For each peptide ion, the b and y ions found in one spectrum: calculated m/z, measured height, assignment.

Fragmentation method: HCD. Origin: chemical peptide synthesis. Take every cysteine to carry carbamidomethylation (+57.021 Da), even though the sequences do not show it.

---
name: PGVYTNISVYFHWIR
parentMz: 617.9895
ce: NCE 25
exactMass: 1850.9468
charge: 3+
mass: [155.081, 254.150, 554.290, 611.341, 718.378, 758.410, 799.909, 849.444, 877.954, 921.473, 1107.573]
height: [5000, 5000, 2500, 5000, 5000, 5000, 9999, 5000, 7499, 5000, 5000]
ion: ["b2", "b3", "y8²⁺", "y4", "y11²⁺", "y5", "y12²⁺", "y13²⁺", "y14²⁺", "y6", "y8"]

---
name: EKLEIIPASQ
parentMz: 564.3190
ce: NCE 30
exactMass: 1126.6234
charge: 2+
mass: [147.076, 234.108, 258.145, 305.146, 371.229, 402.198, 500.271, 515.282, 613.356, 726.440, 894.529, 981.562]
height: [6098, 6298, 600, 400, 1500, 9999, 1600, 1899, 1800, 3000, 900, 900]
ion: ["y1", "y2", "b2", "y3", "b3", "y4", "b4", "y5", "b5", "b6", "b8", "b9"]

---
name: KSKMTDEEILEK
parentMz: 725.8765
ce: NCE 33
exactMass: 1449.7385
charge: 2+
mass: [147.113, 216.134, 276.155, 344.229, 389.239, 475.218, 475.270, 502.324, 531.760, 576.317, 618.313, 631.366, 652.824, 661.829, 691.344, 760.409, 820.387, 875.436, 949.430, 976.483, 1062.514, 1107.524, 1175.598, 1235.619, 1304.640, 1322.651]
height: [9999, 6098, 8540, 2927, 7319, 732, 976, 3171, 3171, 732, 6342, 1708, 1464, 3904, 2196, 3415, 1464, 2439, 5366, 8052, 6587, 8052, 4877, 3171, 3660, 5122]
ion: ["y1", "b2", "y2", "b3", "y3", "b8²⁺", "b4", "y4", "b9²⁺", "b5", "y10²⁺", "y5", "b11²⁺", "y11²⁺", "b6", "y6", "b7", "y7", "b8", "y8", "b9", "y9", "b10", "y10", "b11", "y11"]

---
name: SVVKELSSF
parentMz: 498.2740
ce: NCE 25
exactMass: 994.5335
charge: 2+
mass: [166.086, 187.108, 253.118, 286.176, 340.150, 405.224, 414.271, 415.735, 453.234, 454.758, 543.314, 582.277, 656.398, 710.372, 743.430, 809.440, 830.462]
height: [5000, 4099, 3300, 500, 800, 200, 100, 200, 100, 100, 500, 200, 1400, 2300, 1800, 9999, 2099]
ion: ["y1", "b2", "y2", "b3", "y3", "y7²⁺", "b4", "b8²⁺", "y4", "y8²⁺", "b5", "y5", "b6", "y6", "b7", "y7", "b8"]

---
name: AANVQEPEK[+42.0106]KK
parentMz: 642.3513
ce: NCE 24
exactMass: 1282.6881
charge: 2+
mass: [143.081, 147.113, 257.124, 275.208, 356.193, 445.313, 464.759, 484.251, 514.293, 571.314, 606.833, 613.294, 671.409, 800.451, 839.389, 928.510, 1009.495, 1027.578, 1137.590, 1141.621]
height: [600, 1300, 5497, 1100, 4199, 1500, 800, 1400, 2300, 7900, 2199, 2600, 8798, 5497, 600, 9999, 700, 1999, 300, 700]
ion: ["b2", "y1", "b3", "y2", "b4", "y3", "y7²⁺", "b5", "y8²⁺", "y9²⁺", "y10²⁺", "b6", "y5", "y6", "b8", "y7", "b9", "y8", "b10", "y9"]